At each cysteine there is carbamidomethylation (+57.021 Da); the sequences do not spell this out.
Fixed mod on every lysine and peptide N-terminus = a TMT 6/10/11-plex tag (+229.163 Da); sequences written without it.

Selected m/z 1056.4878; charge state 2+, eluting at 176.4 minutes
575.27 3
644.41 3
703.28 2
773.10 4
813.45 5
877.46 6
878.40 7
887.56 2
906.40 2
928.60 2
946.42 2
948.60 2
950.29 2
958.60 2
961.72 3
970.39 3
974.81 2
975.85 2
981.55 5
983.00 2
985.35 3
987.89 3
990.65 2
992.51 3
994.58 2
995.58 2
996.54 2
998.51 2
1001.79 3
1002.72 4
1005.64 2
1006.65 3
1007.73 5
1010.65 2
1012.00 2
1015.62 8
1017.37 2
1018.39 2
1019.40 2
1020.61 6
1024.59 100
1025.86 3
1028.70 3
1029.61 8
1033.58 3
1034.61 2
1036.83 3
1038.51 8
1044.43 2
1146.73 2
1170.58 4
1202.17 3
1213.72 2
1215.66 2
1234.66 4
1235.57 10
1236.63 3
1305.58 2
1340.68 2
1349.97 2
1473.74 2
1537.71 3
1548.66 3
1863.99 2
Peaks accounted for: 575.27 b3; 877.46 y7; 878.40 b6; 992.51 y8; 1234.66 y10; 1235.57 b9; 1236.63 b9 M+1; 1537.71 y13; 1548.66 b12
Call: DTEGMDEIDLAEM[Oxidation]ELR, fairly high, 90%
Modified residues: oxidation on M13
Monoisotopic mass: 2110.9601 Da
Error: +0.4 ppm
Matched intensity: 14%
Bonds covered: 5 of 15
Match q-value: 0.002
Observed mass: 2110.961 Da
Order not shown by the fragments: D1-E3, G4-D6, E7-I8, L10-E12, M13-R16

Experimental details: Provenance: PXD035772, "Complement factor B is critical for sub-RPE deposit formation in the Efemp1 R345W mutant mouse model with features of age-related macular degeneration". The specimen is from Mus musculus. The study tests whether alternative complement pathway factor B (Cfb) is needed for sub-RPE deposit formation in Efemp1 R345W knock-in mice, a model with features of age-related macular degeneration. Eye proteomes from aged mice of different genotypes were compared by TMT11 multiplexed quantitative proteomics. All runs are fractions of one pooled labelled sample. The peptides result from digestion with trypsin. Spectra from Orbitrap Fusion Lumos, fragmentation method CID. Fragments were measured at unit resolution, so match them within 0.5 m/z.